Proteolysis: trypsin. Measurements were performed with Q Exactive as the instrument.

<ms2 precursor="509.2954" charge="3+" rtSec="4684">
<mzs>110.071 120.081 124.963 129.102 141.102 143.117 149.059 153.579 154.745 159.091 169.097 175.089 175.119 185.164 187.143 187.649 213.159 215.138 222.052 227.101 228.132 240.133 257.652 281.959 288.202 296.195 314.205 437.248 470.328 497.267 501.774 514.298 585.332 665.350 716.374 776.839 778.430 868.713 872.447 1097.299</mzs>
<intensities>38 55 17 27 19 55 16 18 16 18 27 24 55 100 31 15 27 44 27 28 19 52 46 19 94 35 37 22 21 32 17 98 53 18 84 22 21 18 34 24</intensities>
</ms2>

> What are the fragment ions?
175.119 y1, 288.202 y2, 514.298 y4, 257.652 y4^2, 585.332 y5, 716.374 y6, 213.159 b2, 314.205 b3, 497.267 y4-17, 296.195 b3-18, 185.164 a2, 141.102 AP-28 internal, 169.097 AP internal, 187.143 IT-28 internal, 215.138 IT internal, 227.101 PE internal, 228.132 VQ internal

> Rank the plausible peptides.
{"VITLVQGVMAPELR": "99%"}

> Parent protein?
Cell division ATP-binding protein FtsE (ftsE, A0A0K2GG77), residues 209 to 222.